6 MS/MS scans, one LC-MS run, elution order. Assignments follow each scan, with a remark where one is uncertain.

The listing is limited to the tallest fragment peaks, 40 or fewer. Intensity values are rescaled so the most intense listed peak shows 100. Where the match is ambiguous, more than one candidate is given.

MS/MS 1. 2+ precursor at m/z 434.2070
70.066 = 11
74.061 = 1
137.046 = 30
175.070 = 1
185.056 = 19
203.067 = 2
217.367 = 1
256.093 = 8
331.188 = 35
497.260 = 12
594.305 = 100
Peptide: no confident match
Precursor neutral mass: 866.399 Da

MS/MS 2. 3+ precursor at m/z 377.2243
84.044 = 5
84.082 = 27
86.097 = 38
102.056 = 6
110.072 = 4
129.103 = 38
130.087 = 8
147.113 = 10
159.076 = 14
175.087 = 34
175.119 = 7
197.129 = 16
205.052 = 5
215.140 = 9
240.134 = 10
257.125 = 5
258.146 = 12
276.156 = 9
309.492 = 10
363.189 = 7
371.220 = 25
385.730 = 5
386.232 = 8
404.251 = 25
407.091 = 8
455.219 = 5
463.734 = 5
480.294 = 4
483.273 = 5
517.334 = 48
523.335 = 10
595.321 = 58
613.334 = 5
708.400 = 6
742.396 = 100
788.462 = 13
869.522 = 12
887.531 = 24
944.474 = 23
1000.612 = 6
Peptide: no reliable match
Precursor neutral mass: 1128.651 Da

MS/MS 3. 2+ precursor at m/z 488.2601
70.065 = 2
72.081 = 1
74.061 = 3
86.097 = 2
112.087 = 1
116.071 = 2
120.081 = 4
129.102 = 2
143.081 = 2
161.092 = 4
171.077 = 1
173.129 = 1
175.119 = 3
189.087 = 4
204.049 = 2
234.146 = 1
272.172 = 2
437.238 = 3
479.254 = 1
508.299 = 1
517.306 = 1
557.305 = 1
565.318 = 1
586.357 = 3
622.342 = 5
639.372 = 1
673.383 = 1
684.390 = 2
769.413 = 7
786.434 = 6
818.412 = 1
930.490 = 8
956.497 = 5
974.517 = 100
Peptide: STNSPVGVSK
Confidence: moderate
Precursor neutral mass: 974.506 Da
Explained peaks: 70.065 = imm(P), 72.081 = imm(V), 74.061 = imm(T), 129.102 = y(1)-H2O+, 161.092 = a(2)+, 171.077 = b(2)-H2O+, 189.087 = b(2)+, 234.146 = y(2)+, 479.254 = prec-H2O++, 586.357 = y(6)+, 673.383 = y(7)+, 769.413 = y(8)-H2O+

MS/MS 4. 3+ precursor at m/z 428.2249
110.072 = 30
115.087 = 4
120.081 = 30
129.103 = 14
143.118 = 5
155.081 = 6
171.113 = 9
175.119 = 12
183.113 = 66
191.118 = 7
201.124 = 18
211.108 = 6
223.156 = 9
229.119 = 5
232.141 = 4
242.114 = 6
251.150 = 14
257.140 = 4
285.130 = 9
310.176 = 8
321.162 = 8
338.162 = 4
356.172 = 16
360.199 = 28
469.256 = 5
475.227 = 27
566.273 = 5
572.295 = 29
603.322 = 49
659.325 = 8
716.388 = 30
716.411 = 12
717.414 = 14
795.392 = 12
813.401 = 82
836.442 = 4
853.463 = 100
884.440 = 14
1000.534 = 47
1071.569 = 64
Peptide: EVVAAPGSPYHR
Confidence: strong
Calculated mass: 1281.6466 Da
Share of listed intensity explained: 29%
Cleavages seen: 6 of 11
Protein: Huntingtin (HTT, P42858)
Precursor neutral mass: 1281.653 Da
Residues whose order the peaks leave open: E1-V2, V3-A4, P6-G7, P9-H11
Explained peaks: 110.072 = imm(H), 175.119 = y(1)+, 201.124 = a(2)+, 211.108 = b(2)-H2O+, 229.119 = b(2)+, 242.114 = PGS internal, 310.176 = b(3)-H2O+, 321.162 = y(5)-H2O++, 572.295 = y(4)+, 659.325 = y(5)+, 795.392 = y(7)-H2O+, 813.401 = y(7)+, 884.440 = y(8)+

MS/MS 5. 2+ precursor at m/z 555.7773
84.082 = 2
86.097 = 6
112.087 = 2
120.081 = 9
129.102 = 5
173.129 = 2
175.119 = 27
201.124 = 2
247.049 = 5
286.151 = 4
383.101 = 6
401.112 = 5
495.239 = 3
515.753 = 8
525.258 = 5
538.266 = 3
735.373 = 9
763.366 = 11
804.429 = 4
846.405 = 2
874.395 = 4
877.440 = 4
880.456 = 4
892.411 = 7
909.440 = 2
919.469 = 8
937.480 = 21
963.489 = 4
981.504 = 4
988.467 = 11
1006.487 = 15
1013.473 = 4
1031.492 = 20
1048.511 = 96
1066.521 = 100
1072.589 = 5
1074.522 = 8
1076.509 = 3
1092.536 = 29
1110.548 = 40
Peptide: unassigned
Precursor neutral mass: 1109.540 Da

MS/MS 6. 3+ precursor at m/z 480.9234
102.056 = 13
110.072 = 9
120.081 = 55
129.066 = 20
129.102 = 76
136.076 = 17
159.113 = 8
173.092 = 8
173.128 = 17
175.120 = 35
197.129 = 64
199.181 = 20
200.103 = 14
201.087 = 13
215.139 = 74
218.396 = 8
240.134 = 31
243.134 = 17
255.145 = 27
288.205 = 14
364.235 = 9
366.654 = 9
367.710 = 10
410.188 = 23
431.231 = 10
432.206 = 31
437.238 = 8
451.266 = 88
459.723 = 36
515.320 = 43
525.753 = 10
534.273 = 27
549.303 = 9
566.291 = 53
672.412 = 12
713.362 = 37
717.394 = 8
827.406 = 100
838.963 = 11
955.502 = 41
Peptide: not identified
Precursor neutral mass: 1439.748 Da

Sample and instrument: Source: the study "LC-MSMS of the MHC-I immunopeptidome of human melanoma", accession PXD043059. Sample organism: Homo sapiens. Experimental condition: extract: MHC class I immunoprecipitated peptides. Prep note: protease digestion skipped. Analysis was carried out on orbitrap.